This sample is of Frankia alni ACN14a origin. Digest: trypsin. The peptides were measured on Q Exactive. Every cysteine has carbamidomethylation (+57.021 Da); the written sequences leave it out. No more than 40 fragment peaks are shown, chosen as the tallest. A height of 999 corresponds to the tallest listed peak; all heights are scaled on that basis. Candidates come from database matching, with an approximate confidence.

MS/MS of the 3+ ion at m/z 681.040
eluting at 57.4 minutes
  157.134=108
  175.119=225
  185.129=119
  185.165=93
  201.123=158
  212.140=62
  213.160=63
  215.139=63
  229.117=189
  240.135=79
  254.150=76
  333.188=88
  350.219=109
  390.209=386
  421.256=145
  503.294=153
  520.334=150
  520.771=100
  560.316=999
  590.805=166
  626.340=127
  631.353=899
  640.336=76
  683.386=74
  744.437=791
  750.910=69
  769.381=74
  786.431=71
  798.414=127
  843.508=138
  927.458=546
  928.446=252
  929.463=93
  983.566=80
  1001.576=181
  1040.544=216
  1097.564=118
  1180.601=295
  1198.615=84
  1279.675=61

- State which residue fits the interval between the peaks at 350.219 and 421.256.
  Delta = 71.037; match: alanine (A) (residue mass 71.037).

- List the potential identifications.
  LVHAVYDEIGTVLAGLGSAR, very strong

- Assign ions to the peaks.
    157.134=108 int LA-CO
  175.119=225 y1
  185.129=119 int LA
  185.165=93 a2
  201.123=158 int TV
  212.140=62 ?
  213.160=63 b2
  215.139=63 ?
  229.117=189 ?
  240.135=79 ?
  254.150=76 ?
  333.188=88 y3
  350.219=109 b3
  390.209=386 y4
  421.256=145 b4
  503.294=153 y5
  520.334=150 ?
  520.771=100 b9++
  560.316=999 y6
  590.805=166 b11-H2O++
  626.340=127 ?
  631.353=899 y7
  640.336=76 b12-H2O++
  683.386=74 b6
  744.437=791 y8
  750.910=69 ?
  769.381=74 ?
  786.431=71 ?
  798.414=127 b7
  843.508=138 y9
  927.458=546 b8
  928.446=252 ?
  929.463=93 ?
  983.566=80 y11-H2O
  1001.576=181 y11
  1040.544=216 b9
  1097.564=118 b10
  1180.601=295 b11-H2O
  1198.615=84 b11
  1279.675=61 b12-H2O

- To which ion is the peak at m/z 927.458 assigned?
  You are looking at b8 at m/z 927.458, which corresponds to the first 8 residues (LVHAVYDE), charge 1+.

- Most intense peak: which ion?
  The ion at m/z 560.316 is y6, corresponding to the last 6 residues (GLGSAR), charge 1+.